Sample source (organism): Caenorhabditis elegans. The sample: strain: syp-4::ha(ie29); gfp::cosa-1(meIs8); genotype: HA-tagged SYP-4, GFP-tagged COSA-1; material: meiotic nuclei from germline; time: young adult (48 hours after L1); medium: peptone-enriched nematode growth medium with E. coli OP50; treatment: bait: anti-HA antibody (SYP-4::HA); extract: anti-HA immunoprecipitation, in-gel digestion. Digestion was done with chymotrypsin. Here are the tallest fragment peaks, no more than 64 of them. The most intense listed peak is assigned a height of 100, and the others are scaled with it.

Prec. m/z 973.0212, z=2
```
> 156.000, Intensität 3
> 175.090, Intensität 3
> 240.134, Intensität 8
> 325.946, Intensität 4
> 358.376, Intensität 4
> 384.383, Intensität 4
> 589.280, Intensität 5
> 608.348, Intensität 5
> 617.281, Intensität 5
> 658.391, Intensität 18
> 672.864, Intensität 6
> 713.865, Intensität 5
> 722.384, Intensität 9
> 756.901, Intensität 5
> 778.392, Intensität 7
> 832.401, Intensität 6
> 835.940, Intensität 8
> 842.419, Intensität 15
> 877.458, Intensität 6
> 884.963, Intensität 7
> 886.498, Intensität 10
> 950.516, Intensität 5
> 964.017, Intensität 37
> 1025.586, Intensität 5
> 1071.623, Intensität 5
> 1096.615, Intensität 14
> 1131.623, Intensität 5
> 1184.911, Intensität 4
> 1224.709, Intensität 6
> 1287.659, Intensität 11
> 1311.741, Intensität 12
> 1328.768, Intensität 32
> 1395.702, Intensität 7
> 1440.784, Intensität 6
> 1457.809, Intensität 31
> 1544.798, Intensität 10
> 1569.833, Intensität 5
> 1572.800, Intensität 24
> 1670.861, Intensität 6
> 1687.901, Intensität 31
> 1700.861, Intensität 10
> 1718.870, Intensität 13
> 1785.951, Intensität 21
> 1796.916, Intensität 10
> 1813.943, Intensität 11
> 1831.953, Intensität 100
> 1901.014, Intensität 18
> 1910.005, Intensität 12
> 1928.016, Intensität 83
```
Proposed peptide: KETEESKARVEREQLL (0.99)
Precursor error: +0.1 ppm
Intensity explained: 55%
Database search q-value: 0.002
Species: Caenorhabditis elegans
Observed mass: 1944.028 Da
Annotation:
```
> 156.000, Intensität 3 = n/a
> 175.090, Intensität 3 = n/a
> 240.134, Intensität 8 = b2-18
> 325.946, Intensität 4 = n/a
> 358.376, Intensität 4 = n/a
> 384.383, Intensität 4 = n/a
> 589.280, Intensität 5 = a5
> 608.348, Intensität 5 = n/a
> 617.281, Intensität 5 = b5
> 658.391, Intensität 18 = y5
> 672.864, Intensität 6 = n/a
> 713.865, Intensität 5 = b12-17^2
> 722.384, Intensität 9 = b12^2
> 756.901, Intensität 5 = n/a
> 778.392, Intensität 7 = b13-17^2
> 832.401, Intensität 6 = b7
> 835.940, Intensität 8 = y14-17^2
> 842.419, Intensität 15 = b14-17^2
> 877.458, Intensität 6 = n/a
> 884.963, Intensität 7 = n/a
> 886.498, Intensität 10 = y7
> 950.516, Intensität 5 = n/a
> 964.017, Intensität 37 = parent-18^2
> 1025.586, Intensität 5 = n/a
> 1071.623, Intensität 5 = n/a
> 1096.615, Intensität 14 = y9-17
> 1131.623, Intensität 5 = n/a
> 1184.911, Intensität 4 = n/a
> 1224.709, Intensität 6 = y10-17
> 1287.659, Intensität 11 = b11
> 1311.741, Intensität 12 = y11-17
> 1328.768, Intensität 32 = y11
> 1395.702, Intensität 7 = n/a
> 1440.784, Intensität 6 = y12-17
> 1457.809, Intensität 31 = y12
> 1544.798, Intensität 10 = a13
> 1569.833, Intensität 5 = y13-17
> 1572.800, Intensität 24 = b13
> 1670.861, Intensität 6 = y14-17
> 1687.901, Intensität 31 = y14
> 1700.861, Intensität 10 = b14
> 1718.870, Intensität 13 = n/a
> 1785.951, Intensität 21 = a15
> 1796.916, Intensität 10 = b15-17
> 1813.943, Intensität 11 = b15
> 1831.953, Intensität 100 = n/a
> 1901.014, Intensität 18 = n/a
> 1910.005, Intensität 12 = n/a
> 1928.016, Intensität 83 = n/a
```